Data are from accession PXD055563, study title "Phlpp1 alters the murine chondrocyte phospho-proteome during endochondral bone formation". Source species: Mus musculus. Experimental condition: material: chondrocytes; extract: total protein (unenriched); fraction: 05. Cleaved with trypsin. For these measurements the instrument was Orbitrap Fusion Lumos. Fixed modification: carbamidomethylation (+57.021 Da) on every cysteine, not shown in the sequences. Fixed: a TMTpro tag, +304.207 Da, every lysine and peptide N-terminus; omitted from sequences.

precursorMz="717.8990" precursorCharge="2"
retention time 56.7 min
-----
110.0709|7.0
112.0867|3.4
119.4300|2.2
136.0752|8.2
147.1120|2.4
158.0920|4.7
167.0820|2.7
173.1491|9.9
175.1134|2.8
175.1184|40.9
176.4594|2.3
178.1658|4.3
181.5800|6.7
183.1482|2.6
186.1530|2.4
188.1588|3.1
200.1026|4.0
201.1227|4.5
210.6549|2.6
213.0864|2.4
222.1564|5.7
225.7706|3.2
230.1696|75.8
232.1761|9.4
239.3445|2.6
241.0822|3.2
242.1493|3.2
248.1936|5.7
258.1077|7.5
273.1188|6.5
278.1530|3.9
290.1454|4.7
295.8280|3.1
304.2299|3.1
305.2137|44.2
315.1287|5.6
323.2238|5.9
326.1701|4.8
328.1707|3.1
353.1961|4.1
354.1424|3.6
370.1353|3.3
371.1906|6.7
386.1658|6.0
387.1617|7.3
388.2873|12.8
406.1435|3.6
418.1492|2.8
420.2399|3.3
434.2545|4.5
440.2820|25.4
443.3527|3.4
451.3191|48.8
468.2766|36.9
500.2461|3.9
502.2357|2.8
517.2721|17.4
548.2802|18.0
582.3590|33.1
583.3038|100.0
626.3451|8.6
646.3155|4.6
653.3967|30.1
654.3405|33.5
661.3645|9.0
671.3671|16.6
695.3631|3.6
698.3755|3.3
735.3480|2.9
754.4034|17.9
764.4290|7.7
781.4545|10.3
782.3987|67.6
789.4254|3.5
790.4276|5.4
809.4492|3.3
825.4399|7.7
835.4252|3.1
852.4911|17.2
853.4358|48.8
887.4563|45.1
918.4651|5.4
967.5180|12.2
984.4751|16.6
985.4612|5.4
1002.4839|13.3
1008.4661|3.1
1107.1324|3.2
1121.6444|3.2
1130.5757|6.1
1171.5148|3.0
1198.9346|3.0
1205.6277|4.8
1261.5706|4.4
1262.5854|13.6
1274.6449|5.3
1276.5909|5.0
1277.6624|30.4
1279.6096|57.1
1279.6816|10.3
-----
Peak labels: [(583.3038, "b2"), (782.3987, "b4"), (853.4358, "b5"), (451.3191, "y1"), (305.2137, "tag ion"), (468.2766, "b1"), (654.3405, "b3"), (582.3590, "y2"), (653.3967, "y3"), (440.2820, "a1"), (754.4034, "a4"), (852.4911, "y5"), (984.4751, "b6"), (967.5180, "y6"), (781.4545, "y4"), (626.3451, "a3"), (136.0752, "imm. Y"), (764.4290, "y4-NH3"), (825.4399, "a5"), (386.1658, "internal DAQA"), (315.1287, "internal DAQ"), (200.1026, "internal AQ"), (835.4252, "b5-H2O")]
Best match: YDAQAMK
Match confidence: 0.99
Elemental formula: C51[13C]14H105N11[15N]4O18S | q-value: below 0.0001 | Source protein: Lipid scramblase CLPTM1L (Clptm1l, Q8BXA5) | Order taken from the database: none
Probable second peptide in the scan: EDLQELNDR, 2+, precursor 718.37. Ions: y1 175.1184, y2 290.1454, y4 517.2721, y5 646.3155, b4 790.4276, y7 887.4563, y8 1002.4839